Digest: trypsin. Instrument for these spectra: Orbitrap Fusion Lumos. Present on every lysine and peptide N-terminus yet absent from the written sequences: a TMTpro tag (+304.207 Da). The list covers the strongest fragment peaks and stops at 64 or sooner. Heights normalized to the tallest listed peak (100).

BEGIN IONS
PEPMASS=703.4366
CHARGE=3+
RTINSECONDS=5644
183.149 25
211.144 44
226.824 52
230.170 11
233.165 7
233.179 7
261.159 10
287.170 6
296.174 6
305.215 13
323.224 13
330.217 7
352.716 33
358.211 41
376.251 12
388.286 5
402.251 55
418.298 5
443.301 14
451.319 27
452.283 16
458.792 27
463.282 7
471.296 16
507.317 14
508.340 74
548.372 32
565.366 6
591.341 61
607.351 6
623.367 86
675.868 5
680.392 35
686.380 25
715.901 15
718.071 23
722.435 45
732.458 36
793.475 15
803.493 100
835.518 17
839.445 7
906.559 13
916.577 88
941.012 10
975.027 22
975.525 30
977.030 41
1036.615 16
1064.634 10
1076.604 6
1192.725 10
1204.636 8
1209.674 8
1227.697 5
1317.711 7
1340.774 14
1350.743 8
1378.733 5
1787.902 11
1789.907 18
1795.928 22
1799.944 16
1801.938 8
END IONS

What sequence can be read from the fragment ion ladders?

The precursor is at m/z 703.4366, its charge is 3+, and its neutral mass is 2107.288 Da.

y series, C-terminal residue first, counted from water plus a proton (19.018):
y1 451.319: +432.301 = K(+304.21)
y2 508.340: +57.021 = G
y3 623.367: +115.027 = D
y4 722.435: +99.068 = V
y5 835.518: +113.083 = L/I
y? 1192.725: +357.207 = a gap (residues unknown)
End of the y ladder to MH+: 915.57 = a gap (residues unknown)

Beginning at a proton (1.007), read the b ions from the N-terminus:
b1 376.251: +375.244 = A with the terminal +304.21
b2 463.282: +87.031 = S
b3 591.341: +128.059 = Q
b5 803.493: +212.152 = possibly L/I + V
b6 916.577: +113.084 = L/I

These singly charged ions give only part of the sequence: ASQ<gap 212.152>L<gap 357.207>LVDGK. Mass does not tell L from I, so L stands for either.

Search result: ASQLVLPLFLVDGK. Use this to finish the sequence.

LV accounts for the 212.152 gap (calc. 212.152).
PLF accounts for the 357.207 gap (calc. 357.205).
Its calculated mass is 2107.290 Da, and the precursor gives 2107.288.

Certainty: 0.99
Assignments:
| m/z | ion |
|---|---|
| 305.22 | intact tag |
| 352.72 | y4-H2O++ |
| 358.21 | PLF internal |
| 376.25 | b1 |
| 451.32 | y1 |
| 463.28 | b2 |
| 471.30 | LPLF internal |
| 508.34 | y2 |
| 591.34 | b3 |
| 623.37 | y3 |
| 722.44 | y4 |
| 803.49 | b5 |
| 835.52 | y5 |
| 916.58 | b6 |
| 1192.73 | y8 |